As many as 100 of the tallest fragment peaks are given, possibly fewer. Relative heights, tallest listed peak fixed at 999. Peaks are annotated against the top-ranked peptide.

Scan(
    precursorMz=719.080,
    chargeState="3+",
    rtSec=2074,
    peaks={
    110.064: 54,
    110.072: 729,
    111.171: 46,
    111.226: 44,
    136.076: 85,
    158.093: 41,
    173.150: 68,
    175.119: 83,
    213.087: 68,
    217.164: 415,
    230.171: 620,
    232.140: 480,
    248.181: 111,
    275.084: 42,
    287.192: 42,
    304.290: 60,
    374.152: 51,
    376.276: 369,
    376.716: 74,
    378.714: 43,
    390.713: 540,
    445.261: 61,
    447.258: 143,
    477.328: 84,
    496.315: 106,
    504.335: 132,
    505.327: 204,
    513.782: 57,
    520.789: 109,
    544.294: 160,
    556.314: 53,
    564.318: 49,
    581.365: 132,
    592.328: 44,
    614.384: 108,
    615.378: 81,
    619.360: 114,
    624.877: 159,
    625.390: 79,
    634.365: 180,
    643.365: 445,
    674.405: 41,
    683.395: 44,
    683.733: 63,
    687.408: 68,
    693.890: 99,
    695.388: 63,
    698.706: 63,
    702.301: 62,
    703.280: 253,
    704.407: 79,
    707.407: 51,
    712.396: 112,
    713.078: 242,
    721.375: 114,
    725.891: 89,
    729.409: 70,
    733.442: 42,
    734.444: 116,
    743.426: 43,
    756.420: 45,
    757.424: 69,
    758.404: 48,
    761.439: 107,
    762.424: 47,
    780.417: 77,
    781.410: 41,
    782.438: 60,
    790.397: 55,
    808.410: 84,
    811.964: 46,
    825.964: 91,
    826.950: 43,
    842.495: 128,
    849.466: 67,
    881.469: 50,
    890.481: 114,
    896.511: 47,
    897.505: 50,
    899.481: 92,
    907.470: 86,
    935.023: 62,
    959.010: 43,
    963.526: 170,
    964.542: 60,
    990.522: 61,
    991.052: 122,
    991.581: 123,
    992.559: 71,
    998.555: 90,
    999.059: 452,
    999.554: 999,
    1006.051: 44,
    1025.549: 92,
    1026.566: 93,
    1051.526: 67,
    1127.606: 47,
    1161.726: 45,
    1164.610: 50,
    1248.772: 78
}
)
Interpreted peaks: y1 +K[+229.1629] 376.276; y2 +E 505.327; y3 +E 634.365; y4++ +K[+229.1629] 496.315; y6 +GI 1161.726; y6++ 581.365; y7 +S 1248.772; y7++ 624.877; y8++ +V 674.405; y10++ +ES 782.438; y13++ +GTF 935.023; b1 +[+229.1629]-G 287.192; b3 +GT 445.261; b4 +F 592.328; b5 +E 721.375; b6 +S 808.410; b7 +V 907.470; b9 +SG 1051.526; b10 +I 1164.610; b11++ +K[+229.1629] 761.439; b12++ +E 825.964; b13++ +E 890.481; y12-H2O++ 897.505; b6-H2O 790.397; b13-H2O++ 881.469; prec-H2O+++ 713.078; tag ion 230.171
Hits: {"[+229.1629]-GGTFESVSGIK[+229.1629]EEK[+229.1629]": "almost certain"}
Matched intensity: 27% | Backbone bonds with an ion: 12 of 13 | Species: Rattus norvegicus | Order not shown by the fragments: G2-T3
Probably mixed in: [+229.1629]-GGAEVHIFAPDVPQM[+15.9949]HVIDHTK[+229.1629]/4 at m/z 718.89, with b4 544.294; y3 614.384; b5 643.365; y4 729.409; b6 780.417; y5 842.495

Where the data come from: Organism of origin: Rattus norvegicus. The sample: material: adenohypophysis; multiplexed conditions: negative control and GnRH (gonadorelin) treated. The peptides result from digestion with trypsin. MS instrument: Q Exactive HF | fragmentation: HCD.